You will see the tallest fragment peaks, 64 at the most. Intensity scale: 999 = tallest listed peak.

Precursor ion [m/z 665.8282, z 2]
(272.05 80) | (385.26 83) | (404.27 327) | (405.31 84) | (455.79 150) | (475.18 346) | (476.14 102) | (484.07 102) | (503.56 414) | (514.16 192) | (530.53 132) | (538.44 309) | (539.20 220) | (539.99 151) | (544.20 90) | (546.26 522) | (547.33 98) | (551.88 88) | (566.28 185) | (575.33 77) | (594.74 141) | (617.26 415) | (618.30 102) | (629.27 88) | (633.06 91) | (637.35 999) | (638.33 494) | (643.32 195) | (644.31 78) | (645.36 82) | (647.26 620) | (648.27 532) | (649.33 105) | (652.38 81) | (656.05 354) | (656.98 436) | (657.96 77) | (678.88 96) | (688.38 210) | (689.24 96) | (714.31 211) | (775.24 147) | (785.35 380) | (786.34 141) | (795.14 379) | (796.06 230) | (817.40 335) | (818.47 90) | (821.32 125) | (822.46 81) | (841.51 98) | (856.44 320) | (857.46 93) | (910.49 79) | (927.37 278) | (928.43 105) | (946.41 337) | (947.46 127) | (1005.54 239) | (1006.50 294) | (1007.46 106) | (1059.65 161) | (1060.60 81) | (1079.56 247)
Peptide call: AAELEEAAAADAAK - secure
Modified residues: none | Chemical formula: C55H91N15O23 | Monoisotopic mass: 1329.6412 Da | Mass error: +0.5 ppm | Share of listed intensity explained: 45% | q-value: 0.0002 | Protein's organism: Chlamydomonas reinhardtii | Precursor neutral mass: 1329.642 Da
Peak labels:
(272.05 80) = b_3 | (385.26 83) = b_4 | (404.27 327) = y_4 | (405.31 84) = y_4 isotope | (455.79 150) = ? | (475.18 346) = y_5 | (476.14 102) = y_5 isotope | (484.07 102) = ? | (503.56 414) = ? | (514.16 192) = b_5 | (530.53 132) = ? | (538.44 309) = ? | (539.20 220) = ? | (539.99 151) = ? | (544.20 90) = ? | (546.26 522) = y_6 | (547.33 98) = y_6 isotope | (551.88 88) = ? | (566.28 185) = ? | (575.33 77) = ? | (594.74 141) = y_12^2 | (617.26 415) = y_7 | (618.30 102) = y_7 isotope | (629.27 88) = ? | (633.06 91) = ? | (637.35 999) = ? | (638.33 494) = ? | (643.32 195) = b_6 | (644.31 78) = b_6 isotope | (645.36 82) = ? | (647.26 620) = ? | (648.27 532) = ? | (649.33 105) = ? | (652.38 81) = ? | (656.05 354) = ? | (656.98 436) = precursor-H2O^2 | (657.96 77) = ? | (678.88 96) = ? | (688.38 210) = y_8 | (689.24 96) = y_8 isotope | (714.31 211) = b_7 | (775.24 147) = ? | (785.35 380) = b_8 | (786.34 141) = b_8 isotope | (795.14 379) = ? | (796.06 230) = ? | (817.40 335) = y_9 | (818.47 90) = y_9 isotope | (821.32 125) = ? | (822.46 81) = ? | (841.51 98) = ? | (856.44 320) = b_9 | (857.46 93) = b_9 isotope | (910.49 79) = b_10-NH3 | (927.37 278) = b_10 | (928.43 105) = ? | (946.41 337) = y_10 | (947.46 127) = y_10 isotope | (1005.54 239) = ? | (1006.50 294) = ? | (1007.46 106) = ? | (1059.65 161) = y_11 | (1060.60 81) = y_11 isotope | (1079.56 247) = ?

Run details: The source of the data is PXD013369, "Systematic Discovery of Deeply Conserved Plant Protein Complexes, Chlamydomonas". Source organism: Chlamydomonas reinhardtii. Peptides were generated by digestion with trypsin. MS2 resolution: low (0.5 m/z tolerance).